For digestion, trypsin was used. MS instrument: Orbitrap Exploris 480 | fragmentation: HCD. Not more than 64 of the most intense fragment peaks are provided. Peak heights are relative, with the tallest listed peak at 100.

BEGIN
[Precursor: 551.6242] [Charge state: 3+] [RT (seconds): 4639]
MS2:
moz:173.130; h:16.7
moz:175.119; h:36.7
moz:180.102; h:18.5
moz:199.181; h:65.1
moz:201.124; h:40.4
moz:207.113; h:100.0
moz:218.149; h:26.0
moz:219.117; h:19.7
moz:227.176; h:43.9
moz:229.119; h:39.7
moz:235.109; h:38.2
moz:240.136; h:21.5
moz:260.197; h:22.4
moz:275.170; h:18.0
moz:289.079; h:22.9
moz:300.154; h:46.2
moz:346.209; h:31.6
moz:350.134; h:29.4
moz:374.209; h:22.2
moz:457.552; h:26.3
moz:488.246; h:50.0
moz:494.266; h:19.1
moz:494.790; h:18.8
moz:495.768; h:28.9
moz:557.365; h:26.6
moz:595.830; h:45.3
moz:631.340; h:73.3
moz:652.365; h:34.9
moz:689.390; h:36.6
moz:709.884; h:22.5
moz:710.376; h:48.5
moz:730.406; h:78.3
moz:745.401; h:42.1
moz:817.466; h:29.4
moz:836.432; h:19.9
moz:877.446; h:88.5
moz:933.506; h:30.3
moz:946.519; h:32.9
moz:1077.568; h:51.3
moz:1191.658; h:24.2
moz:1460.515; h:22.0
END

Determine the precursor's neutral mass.
The value is 1651.851 Da, the product of (m/z − 1.00728) and 3.

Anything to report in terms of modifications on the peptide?
None.

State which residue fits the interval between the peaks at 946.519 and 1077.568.
Measured gap 131.049 versus residue mass 131.040: a match to methionine (M).

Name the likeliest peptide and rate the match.
YADLLMEKETLQAK, probability 99%

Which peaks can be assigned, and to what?
y2-17 201.124 | a2 207.113 | y2 218.149 | b2 235.109 | int(ADL) 300.154 | y3 346.209 | b3 350.134 | y10^2+ 595.830 | y11^2+ 652.365 | y6 689.390 | y12^2+ 709.884 | y13^2+ 745.401 | y7 817.466 | y8 946.519 | y9 1077.568

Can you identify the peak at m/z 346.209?
You are looking at y3 at m/z 346.209, which corresponds to the last 3 residues (QAK), charge 1+.